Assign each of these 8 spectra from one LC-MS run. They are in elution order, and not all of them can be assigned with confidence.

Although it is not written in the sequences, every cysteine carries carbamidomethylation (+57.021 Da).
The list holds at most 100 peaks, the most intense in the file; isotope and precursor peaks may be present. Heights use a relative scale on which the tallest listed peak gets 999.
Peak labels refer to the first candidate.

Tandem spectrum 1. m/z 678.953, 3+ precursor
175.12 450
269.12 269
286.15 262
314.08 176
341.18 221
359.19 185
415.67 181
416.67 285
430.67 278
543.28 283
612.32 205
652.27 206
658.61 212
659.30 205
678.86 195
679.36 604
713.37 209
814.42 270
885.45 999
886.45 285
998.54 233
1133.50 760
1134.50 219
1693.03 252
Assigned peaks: none
Peptide call: none found
Part of the spectrum fits: GTLSIATTHTQAR, charge 2, m/z 678.87; its peaks: y1 175.12, y5 612.32, y6 713.37, y7 814.42, y8 885.45, y9 998.54

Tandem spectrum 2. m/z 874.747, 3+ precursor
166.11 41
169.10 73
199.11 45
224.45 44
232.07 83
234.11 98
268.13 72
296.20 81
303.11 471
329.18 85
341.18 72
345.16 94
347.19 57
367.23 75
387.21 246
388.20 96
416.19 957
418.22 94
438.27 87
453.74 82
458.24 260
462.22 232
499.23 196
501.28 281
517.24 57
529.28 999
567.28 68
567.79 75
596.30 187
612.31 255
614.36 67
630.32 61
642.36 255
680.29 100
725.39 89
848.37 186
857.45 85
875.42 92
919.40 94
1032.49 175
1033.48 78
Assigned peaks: none
Peptide call: none found

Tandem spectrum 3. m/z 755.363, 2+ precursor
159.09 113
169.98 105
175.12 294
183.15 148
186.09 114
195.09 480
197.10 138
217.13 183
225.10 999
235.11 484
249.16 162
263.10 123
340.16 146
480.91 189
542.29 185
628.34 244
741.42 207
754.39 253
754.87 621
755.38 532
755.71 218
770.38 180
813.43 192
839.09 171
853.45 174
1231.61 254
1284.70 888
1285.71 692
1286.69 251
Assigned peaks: none
Peptide call: unknown

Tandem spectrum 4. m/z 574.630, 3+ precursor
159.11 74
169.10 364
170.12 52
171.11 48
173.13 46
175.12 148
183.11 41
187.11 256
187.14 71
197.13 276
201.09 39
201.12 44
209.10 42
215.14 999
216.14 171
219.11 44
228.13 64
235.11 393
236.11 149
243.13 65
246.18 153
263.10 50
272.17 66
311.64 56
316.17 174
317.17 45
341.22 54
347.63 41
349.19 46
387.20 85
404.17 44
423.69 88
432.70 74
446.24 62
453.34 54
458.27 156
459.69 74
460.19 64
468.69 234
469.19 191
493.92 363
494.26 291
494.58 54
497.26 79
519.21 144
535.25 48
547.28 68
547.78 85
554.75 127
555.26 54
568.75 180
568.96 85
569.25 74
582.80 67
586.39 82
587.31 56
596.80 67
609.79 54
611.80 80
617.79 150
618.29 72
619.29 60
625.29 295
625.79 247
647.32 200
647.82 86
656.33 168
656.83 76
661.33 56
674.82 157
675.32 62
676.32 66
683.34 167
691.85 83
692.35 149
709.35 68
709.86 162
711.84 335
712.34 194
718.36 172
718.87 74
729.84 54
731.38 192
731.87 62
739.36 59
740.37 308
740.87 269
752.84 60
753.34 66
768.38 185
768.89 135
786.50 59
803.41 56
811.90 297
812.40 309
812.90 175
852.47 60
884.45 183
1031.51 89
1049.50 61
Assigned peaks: none
Peptide call: no peptide assigned

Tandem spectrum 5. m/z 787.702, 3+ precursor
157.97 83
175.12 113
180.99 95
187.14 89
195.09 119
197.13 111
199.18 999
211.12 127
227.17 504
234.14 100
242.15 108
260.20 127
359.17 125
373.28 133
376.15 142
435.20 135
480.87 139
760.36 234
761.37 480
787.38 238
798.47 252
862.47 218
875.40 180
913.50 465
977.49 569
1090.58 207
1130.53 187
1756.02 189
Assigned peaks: none
Peptide call: no reliable match

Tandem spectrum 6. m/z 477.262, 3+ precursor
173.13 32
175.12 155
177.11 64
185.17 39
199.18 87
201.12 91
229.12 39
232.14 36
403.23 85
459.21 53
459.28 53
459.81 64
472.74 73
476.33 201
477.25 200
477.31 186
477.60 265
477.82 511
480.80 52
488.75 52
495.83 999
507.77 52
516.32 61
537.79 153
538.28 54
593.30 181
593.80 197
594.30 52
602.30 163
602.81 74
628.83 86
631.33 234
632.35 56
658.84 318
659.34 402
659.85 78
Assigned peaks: none
Peptide call: none found

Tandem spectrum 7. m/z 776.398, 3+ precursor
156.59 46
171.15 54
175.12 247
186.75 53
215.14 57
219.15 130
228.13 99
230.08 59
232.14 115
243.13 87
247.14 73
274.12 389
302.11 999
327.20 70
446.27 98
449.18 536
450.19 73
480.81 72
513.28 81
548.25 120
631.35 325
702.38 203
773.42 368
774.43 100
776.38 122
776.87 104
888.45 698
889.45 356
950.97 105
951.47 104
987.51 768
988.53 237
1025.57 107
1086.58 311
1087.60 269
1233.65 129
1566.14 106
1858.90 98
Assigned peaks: none
Peptide call: none found

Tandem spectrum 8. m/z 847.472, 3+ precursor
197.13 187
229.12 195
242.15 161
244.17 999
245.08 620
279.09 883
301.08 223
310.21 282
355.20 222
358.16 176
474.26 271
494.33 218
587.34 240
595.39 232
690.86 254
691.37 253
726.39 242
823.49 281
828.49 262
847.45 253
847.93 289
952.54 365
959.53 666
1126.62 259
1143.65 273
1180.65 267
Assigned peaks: none
Peptide call: not identified

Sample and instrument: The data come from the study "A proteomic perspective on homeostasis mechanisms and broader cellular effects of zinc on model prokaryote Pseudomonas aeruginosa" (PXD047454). This one is from Pseudomonas aeruginosa PAO1. The sample: material: cells; medium: M9 minimal medium; time: 16 h (mid-log phase). Cleavage enzyme: trypsin. Mass spectrometer used: Q Exactive.